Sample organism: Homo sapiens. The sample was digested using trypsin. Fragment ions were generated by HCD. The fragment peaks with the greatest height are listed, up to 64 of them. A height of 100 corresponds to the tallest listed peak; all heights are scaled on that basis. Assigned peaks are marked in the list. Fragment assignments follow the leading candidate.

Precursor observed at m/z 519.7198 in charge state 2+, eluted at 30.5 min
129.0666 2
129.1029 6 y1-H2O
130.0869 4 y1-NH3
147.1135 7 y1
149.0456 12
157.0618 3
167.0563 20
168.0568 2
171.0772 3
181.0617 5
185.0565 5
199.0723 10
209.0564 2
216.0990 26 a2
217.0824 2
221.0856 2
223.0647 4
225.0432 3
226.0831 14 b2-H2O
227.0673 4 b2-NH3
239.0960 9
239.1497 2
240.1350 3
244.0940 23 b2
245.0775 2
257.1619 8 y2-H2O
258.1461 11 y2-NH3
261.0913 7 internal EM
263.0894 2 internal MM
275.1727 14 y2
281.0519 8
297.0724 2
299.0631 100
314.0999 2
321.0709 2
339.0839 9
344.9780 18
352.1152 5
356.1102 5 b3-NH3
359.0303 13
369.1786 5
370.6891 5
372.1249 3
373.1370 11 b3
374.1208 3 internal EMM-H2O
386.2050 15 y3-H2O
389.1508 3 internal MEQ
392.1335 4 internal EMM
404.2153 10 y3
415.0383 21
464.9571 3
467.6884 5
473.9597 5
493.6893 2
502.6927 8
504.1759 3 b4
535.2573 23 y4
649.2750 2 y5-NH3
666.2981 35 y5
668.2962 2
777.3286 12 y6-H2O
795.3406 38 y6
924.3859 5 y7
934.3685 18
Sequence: NEEMMEQK [70%]; alternatively NEQ(deam)MMEQK [20%]